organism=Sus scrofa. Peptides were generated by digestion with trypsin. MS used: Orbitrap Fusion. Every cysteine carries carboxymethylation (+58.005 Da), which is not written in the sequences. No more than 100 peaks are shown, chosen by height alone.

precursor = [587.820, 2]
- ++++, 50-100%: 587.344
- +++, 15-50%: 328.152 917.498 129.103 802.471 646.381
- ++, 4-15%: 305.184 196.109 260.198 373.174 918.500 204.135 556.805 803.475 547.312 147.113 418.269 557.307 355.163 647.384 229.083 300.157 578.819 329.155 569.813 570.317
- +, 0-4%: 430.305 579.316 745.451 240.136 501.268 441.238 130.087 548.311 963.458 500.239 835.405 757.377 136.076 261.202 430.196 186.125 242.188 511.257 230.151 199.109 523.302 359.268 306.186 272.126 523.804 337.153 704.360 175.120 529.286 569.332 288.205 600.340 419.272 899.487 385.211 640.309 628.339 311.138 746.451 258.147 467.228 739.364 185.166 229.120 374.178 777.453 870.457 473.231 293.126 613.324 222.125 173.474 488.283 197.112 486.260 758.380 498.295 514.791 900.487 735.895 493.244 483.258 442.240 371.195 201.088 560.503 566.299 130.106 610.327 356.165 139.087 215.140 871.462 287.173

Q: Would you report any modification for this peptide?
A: Yep: formylation on the N-terminus.

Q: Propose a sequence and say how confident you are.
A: (fo)-TKDGVVEITGK
Estimated probability: 0.90

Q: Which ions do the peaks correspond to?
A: 917.50 -> y9, 129.10 -> y1-H2O, 802.47 -> y8, 646.38 -> y6, 305.18 -> y3, 373.17 -> b3, 918.50 -> y9 M+1, 204.14 -> y2, 803.48 -> y8 M+1, 547.31 -> y5, 147.11 -> y1, 418.27 -> y4, 355.16 -> b3-H2O, 647.38 -> y6 M+1, 578.82 -> prec-H2O^2, 579.32 -> prec-H2O^2 M+1, 745.45 -> y7, 240.14 -> b2-H2O, 130.09 -> y1-NH3, 548.31 -> y5 M+1, 757.38 -> b7, 430.20 -> b4, 186.13 -> y2-H2O, 511.26 -> b5-H2O, 230.15 -> a2, 523.30 -> y10^2, 306.19 -> y3 M+1, 272.13 -> internal-DGV, 523.80 -> y10^2 M+1, 600.34 -> a6, 419.27 -> y4 M+1, 899.49 -> y9-H2O, 385.21 -> internal-GVVE, 628.34 -> b6, 746.45 -> y7 M+1, 258.15 -> b2, 739.36 -> b7-H2O, 229.12 -> internal-VE, 374.18 -> b3 M+1, 870.46 -> b8, 486.26 -> b9^2, 758.38 -> b7 M+1, 514.79 -> y10-NH3^2, 900.49 -> y9-H2O M+1, 371.20 -> internal-DGVV, 130.11 -> y1-H2O M+1, 610.33 -> b6-H2O, 356.17 -> b3-H2O M+1, 215.14 -> internal-IT, 871.46 -> b8 M+1, 287.17 -> y3-H2O

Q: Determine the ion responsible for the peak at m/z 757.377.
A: m/z 757.377 is labelled b7, which refers to the first 7 residues (TKDGVVE), charge 1+.

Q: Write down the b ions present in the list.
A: b2, b3, b4, b6, b7, b8 and b9.